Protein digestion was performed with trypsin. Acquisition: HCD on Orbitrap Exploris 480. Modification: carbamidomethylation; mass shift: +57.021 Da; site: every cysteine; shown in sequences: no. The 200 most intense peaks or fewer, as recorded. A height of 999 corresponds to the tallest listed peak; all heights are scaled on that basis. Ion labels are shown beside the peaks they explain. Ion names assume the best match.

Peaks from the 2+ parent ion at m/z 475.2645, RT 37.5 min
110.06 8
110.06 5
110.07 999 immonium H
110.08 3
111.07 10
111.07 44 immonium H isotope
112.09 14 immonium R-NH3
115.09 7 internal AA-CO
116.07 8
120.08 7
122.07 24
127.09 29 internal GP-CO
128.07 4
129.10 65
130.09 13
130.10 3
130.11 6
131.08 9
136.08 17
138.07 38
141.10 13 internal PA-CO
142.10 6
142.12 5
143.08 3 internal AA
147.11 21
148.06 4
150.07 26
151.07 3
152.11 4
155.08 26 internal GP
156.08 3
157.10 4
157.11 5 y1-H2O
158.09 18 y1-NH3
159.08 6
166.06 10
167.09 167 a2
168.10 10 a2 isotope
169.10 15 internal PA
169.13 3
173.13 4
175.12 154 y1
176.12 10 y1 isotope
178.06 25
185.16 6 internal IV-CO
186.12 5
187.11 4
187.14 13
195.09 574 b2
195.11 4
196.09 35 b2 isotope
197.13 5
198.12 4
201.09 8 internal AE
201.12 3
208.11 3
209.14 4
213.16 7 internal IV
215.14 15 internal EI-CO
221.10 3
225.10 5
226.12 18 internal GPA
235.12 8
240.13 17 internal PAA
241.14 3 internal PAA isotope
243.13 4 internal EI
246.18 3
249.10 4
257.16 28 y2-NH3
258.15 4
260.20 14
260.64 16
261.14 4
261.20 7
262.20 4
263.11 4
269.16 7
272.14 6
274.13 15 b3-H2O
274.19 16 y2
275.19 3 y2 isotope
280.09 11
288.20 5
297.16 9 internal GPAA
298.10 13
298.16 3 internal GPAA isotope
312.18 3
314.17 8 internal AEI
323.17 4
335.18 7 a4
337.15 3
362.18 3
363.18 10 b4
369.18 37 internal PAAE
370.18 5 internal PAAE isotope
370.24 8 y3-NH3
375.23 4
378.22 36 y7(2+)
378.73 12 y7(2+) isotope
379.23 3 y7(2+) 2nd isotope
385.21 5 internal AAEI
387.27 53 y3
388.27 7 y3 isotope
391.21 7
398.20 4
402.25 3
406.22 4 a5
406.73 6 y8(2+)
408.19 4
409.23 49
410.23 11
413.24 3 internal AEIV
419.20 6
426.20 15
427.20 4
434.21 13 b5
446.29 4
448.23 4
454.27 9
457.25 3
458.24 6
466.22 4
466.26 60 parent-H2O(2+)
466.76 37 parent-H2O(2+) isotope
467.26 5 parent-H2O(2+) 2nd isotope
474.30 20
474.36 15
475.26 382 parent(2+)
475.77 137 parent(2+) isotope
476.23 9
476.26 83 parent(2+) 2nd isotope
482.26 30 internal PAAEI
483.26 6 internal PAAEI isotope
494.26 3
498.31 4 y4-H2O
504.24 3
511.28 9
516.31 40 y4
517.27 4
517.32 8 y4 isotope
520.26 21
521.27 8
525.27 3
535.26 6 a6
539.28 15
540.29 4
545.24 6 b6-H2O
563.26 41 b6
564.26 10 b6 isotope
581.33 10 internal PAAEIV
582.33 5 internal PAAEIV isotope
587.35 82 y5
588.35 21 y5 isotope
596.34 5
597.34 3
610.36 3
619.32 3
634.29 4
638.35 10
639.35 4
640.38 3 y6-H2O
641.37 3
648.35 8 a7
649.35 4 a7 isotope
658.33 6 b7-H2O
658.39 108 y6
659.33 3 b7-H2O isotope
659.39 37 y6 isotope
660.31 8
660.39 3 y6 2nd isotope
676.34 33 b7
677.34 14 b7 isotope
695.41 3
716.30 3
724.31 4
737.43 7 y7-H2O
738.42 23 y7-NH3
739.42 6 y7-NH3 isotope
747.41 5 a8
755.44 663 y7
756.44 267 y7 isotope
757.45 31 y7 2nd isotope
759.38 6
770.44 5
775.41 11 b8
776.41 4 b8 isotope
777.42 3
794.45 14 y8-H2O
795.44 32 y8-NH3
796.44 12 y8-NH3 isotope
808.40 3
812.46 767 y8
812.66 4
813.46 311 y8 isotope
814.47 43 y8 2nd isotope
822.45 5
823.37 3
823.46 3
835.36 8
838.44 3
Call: HGPAAEIVR, 0.99
Chemical formula: C41H68N14O12 | Error: +0.4 ppm | Bonds covered: 8 of 8 | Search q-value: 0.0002 | Neutral mass: 948.514 Da